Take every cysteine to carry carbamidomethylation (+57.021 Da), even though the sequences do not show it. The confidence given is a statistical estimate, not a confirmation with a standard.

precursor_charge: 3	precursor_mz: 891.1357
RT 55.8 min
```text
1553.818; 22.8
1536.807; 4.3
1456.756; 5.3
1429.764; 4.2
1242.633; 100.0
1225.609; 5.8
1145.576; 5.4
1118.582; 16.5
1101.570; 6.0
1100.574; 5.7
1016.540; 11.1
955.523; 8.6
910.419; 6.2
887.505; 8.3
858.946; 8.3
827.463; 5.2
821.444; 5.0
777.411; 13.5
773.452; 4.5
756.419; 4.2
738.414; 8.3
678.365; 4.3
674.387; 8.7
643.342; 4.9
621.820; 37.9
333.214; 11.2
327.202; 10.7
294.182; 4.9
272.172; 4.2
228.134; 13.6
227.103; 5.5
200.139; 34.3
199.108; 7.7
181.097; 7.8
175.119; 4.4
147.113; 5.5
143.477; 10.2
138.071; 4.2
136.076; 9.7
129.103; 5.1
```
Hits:
1. NIVGSATIAQYPTLPEENVNNISVK (confidence 0.99)
Chemical formula: C117H191N31O40 | Calculated monoisotopic mass: 2670.3865 Da | Mass error: -0.4 ppm | Explained intensity: 91% | Cleavages seen: 17 of 24 | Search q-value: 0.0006 | Neutral mass: 2670.385 Da | Order not fixed by the main ion series: N1-I2, G4-T7, N20-I22, S23-V24
Explained peaks: [(147.11, "y1"), (333.21, "y3"), (674.39, "y6"), (773.45, "y7"), (887.51, "y8"), (1016.54, "y9"), (1145.58, "y10"), (1242.63, "y11"), (621.82, "y11^2"), (678.37, "y12^2"), (1456.76, "y13"), (1553.82, "y14"), (777.41, "y14^2"), (858.95, "y15^2"), (228.13, "b2"), (327.20, "b3"), (643.34, "b7"), (756.42, "b8"), (827.46, "b9"), (955.52, "b10"), (1118.58, "b11"), (1429.76, "b14"), (129.10, "y1-H2O"), (1225.61, "y11-NH3"), (1536.81, "y14-NH3"), (738.41, "b8-H2O"), (1100.57, "b11-H2O"), (1101.57, "b11-NH3"), (200.14, "a2"), (181.10, "PT-H2O internal"), (199.11, "PT internal"), (227.10, "PE internal"), (136.08, "Y immonium")]

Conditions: Proteins were cut into peptides with trypsin. Note that the instrument was Orbitrap Ascend.